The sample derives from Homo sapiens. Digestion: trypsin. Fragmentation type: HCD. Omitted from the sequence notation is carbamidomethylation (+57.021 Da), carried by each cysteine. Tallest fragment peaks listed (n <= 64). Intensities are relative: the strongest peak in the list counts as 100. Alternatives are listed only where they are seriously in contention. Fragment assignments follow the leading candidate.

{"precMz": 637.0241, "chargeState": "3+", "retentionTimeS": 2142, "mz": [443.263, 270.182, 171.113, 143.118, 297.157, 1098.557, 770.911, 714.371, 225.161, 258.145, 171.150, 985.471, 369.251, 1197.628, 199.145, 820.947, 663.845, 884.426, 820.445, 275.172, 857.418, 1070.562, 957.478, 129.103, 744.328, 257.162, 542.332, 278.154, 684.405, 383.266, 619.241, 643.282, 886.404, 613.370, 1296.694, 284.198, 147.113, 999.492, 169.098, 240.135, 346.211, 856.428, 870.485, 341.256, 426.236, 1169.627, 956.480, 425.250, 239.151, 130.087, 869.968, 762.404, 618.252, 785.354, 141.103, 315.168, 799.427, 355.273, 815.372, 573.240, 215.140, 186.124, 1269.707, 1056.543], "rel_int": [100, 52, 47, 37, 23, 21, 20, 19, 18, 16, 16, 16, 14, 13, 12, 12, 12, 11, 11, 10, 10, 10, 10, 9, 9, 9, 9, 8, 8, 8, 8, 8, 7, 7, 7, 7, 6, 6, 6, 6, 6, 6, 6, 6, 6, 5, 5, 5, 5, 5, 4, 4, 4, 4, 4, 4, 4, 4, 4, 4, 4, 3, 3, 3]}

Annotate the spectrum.
y4 443.263, b3 270.182, b2 171.113, a2 143.118, internal PAQ 297.157, y16^2+ 770.911, y15^2+ 714.371, y2-NH3 258.145, internal VV-CO 171.150, b4 369.251, internal VV 199.145, y17^2+ M+1 820.947, y14^2+ 663.845, y17^2+ 820.445, y2 275.172, y1-H2O 129.103, y2-H2O 257.162, y5 542.332, y7 684.405, y6 613.370, b14 1296.694, y1 147.113, internal PA 169.098, y3 346.211, a4 341.256, y4-NH3 426.236, y4-H2O 425.250, y1-NH3 130.087, y16-NH3^2+ 762.404, internal PA-CO 141.103, y8 799.427, internal LT 215.140, y11 1056.543

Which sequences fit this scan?
AVVVLTGGRGAEDAAVPAQK [0.99]